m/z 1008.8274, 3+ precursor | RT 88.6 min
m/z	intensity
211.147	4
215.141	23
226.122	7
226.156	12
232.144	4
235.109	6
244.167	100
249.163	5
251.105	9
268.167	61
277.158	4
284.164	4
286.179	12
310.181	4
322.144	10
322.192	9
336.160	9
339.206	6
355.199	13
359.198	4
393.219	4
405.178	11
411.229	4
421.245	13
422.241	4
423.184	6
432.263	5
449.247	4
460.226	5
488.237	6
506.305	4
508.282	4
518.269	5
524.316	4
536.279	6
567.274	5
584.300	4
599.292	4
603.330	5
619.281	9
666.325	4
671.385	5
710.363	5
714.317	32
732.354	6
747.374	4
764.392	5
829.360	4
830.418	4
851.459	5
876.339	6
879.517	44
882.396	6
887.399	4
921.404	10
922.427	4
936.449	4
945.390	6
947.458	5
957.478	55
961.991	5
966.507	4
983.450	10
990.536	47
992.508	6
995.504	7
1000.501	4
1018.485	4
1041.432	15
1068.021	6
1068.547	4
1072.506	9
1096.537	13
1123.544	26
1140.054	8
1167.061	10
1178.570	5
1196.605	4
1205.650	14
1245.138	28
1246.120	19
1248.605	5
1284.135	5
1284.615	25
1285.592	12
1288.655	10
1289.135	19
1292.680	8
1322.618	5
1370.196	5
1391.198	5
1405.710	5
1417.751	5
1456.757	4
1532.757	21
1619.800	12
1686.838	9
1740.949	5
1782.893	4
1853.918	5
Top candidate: ITAYSPLGSPDRPWAKPDDPQLMEDPK
How sure: fairly high
Molecular formula: C135H206N34O43S
Monoisotopic mass: 3023.4699 Da
Mass error: -3.1 ppm
Explained intensity: 44%
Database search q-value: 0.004
Observed mass: 3023.460 Da
Fragment annotation: {"244.17": "y2", "268.17": "b3-H2O", "957.48": "y8", "714.32": "int. PQLMED", "1245.14": "y22^2", "215.14": "b2", "355.20": "int. SPLG", "421.25": "a4", "226.16": "y2-H2O", "286.18": "b3", "322.14": "int. AYS", "1288.66": "y23^2", "1072.51": "y9", "619.28": "y5", "336.16": "int. TAY", "1140.05": "y20^2", "339.21": "int. PQL", "1068.02": "y18^2", "536.28": "b5", "488.24": "y4", "732.35": "y6", "1405.71": "y25^2", "518.27": "b5-H2O", "961.99": "y16^2", "359.20": "y3", "508.28": "a5", "449.25": "b4", "599.29": "int. PQLME", "1196.61": "y21^2"}

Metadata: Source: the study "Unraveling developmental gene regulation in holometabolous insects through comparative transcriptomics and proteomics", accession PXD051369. The biological source of the sample is Bombyx mori. The sample: material: whole animal; time: egg, freshly laid (white); stage: egg. Peptides were generated by digestion with trypsin. Acquired on Orbitrap Exploris 480 with HCD.